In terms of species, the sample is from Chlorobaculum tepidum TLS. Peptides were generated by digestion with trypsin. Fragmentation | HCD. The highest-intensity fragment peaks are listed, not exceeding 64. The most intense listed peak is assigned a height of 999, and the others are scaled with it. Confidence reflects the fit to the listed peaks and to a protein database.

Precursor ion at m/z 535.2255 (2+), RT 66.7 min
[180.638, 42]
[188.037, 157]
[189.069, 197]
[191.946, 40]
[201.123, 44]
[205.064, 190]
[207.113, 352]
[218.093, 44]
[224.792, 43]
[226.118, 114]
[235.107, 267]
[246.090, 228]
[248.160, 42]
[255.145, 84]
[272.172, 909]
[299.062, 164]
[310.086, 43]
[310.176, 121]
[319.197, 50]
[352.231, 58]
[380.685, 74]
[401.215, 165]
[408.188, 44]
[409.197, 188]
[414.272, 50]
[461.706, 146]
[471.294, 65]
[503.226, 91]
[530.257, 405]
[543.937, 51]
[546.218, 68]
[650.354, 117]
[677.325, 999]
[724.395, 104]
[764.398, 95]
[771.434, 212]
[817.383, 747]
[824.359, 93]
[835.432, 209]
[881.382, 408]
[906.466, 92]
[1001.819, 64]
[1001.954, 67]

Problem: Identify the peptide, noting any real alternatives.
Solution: {"GMGM[Oxidation]FEEPR": "99%"}

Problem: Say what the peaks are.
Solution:
189.069,b2
205.064,GM[Oxidation] internal
218.093,a3
246.090,b3
255.145,y2-NH3
272.172,y2
401.215,y3
503.226,parent-CH4SO++
530.257,y4
677.325,y5
817.383,y7-CH4SO
824.359,y6
881.382,y7

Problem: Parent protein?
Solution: DsrK protein (dsrK, Q8KAC0), residues 417 to 425.

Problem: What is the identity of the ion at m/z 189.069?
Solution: m/z 189.069 = b2; the first 2 residues (GM), charge 1+.

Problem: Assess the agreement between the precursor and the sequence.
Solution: From the calculated m/z, 535.2257, an error of -0.4 ppm follows.

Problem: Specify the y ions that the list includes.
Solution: y2, y3, y4, y5, y6 and y7.